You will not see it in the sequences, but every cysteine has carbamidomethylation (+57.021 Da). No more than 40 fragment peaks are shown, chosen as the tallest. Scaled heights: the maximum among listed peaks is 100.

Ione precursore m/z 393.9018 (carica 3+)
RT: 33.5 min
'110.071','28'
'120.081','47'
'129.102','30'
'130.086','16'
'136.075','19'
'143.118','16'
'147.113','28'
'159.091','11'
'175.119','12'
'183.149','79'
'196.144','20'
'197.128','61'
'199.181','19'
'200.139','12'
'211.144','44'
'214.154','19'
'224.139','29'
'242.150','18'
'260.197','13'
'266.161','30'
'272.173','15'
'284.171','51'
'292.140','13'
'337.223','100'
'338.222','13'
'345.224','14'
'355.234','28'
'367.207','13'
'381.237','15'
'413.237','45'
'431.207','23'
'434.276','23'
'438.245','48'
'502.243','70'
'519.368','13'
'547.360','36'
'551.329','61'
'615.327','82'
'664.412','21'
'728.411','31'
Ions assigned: imm(H) 110.071, y1-H2O 129.102, y1-NH3 130.086, y1 147.113, int(LP-CO) 183.149, int(LP) 211.144, a2 214.154, b2-H2O 224.139, b2 242.150, y2-H2O 266.161, y2 284.171, b3-H2O 337.223, b3 355.234, y3-CH4SO 367.207, y7-CH4SO++ 381.237, y7++ 413.237, y3 431.207, b4-H2O 434.276, y4-CH4SO 438.245, y4 502.243, b5-H2O 547.360, y5-CH4SO 551.329, y5 615.327, y6-CH4SO 664.412, y6 728.411
Ranking:
#1 QLLPLLAM(ox)HK, probability 99%
Chemical formula: C54H94N14O13S
Error: -0.8 ppm
Intensity explained: 76%
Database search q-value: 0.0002
From protein: Tartrate-resistant acid phosphatase type 5 (ACP5, F6WFF6)
Location: 223-232
Organism: Equus caballus
Observed mass: 1178.684 Da
Order taken from the database: Q1-L2

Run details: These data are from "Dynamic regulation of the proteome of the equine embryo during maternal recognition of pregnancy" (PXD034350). The sample was obtained from Equus caballus. Enzyme: trypsin. Mass spectrometer Q Exactive HF, fragmentation HCD.